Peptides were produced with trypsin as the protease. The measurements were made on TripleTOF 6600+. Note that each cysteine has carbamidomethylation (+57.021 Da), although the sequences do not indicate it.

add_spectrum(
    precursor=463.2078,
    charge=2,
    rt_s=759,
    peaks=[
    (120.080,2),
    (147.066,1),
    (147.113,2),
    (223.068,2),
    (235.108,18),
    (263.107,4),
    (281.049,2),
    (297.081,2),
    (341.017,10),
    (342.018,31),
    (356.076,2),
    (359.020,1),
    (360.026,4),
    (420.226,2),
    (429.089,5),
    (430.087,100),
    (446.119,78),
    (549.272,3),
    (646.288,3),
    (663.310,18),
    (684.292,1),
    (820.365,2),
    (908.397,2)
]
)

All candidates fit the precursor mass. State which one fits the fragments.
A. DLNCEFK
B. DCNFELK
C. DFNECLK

Chosen: C (DFNECLK).

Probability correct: 98%
Fragment matches: {"120.080": "imm(F)", "147.113": "y1", "235.108": "a2", "263.107": "b2", "420.226": "y3", "549.272": "y4", "646.288": "y5-NH3", "663.310": "y5"}